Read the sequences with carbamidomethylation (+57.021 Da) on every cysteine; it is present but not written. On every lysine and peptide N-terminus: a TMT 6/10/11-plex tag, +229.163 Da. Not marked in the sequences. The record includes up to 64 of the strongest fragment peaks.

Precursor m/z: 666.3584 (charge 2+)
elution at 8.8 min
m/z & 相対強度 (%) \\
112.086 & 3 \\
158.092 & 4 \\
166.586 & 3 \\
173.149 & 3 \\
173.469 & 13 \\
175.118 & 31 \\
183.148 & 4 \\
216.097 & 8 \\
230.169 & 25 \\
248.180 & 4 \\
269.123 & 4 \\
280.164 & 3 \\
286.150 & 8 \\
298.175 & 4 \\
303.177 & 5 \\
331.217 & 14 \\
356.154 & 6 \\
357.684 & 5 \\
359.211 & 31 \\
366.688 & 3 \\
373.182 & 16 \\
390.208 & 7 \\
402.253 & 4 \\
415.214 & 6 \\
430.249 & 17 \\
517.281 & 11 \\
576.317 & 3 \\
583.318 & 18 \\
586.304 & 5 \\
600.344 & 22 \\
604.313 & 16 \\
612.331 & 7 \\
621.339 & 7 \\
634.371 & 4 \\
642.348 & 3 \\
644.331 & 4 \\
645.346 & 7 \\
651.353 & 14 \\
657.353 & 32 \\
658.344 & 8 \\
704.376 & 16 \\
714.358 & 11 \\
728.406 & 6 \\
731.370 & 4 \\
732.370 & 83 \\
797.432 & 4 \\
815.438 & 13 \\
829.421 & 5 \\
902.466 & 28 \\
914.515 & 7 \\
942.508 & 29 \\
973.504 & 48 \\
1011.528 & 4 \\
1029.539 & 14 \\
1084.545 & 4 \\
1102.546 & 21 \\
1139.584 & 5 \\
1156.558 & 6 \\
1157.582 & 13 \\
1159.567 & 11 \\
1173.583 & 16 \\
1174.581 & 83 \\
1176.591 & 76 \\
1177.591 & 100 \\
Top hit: EASSQPLSQR, 0.99
Molecular formula: C52[13C]4H95N16[15N]O20; Calculated mass: 1330.7044 Da; Mass error: -1.6 ppm; Matched intensity: 56%; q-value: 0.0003; Neutral mass: 1330.702 Da; Stretches of unproven order: none
Annotated peaks:
* 112.086 = imm R-NH3
* 158.092 = y1-NH3
* 175.118 = y1
* 216.097 = internal SQ
* 230.169 = whole tag
* 280.164 = internal PLS-H2O
* 286.150 = y2-NH3
* 298.175 = internal PLS
* 303.177 = y2
* 331.217 = a1
* 359.211 = b1
* 373.182 = y3-NH3
* 390.208 = y3
* 402.253 = a2
* 430.249 = b2
* 517.281 = b3
* 576.317 = a4
* 583.318 = y5-NH3
* 586.304 = b4-H2O
* 600.344 = y5
* 604.313 = b4
* 657.353 = prec-H2O(2+)
* 704.376 = a5
* 714.358 = b5-H2O
* 728.406 = y6
* 732.370 = b5
* 815.438 = y7
* 829.421 = b6
* 902.466 = y8
* 914.515 = a7
* 942.508 = b7
* 973.504 = y9
* 1011.528 = b8-H2O
* 1029.539 = b8
* 1139.584 = b9-H2O

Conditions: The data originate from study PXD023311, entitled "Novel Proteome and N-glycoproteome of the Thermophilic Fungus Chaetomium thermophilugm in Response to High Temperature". Biological source: Thermochaetoides thermophila. Sample conditions: strain: CGMCC 3.17990; material: mycelium; medium: CCM medium; time: 3 days growth; temperature: 30, 50 and 55 °C mixed in one TMT set; fraction: 11. The peptides result from digestion with trypsin. The spectra come from Q Exactive Plus, and fragmentation was by HCD.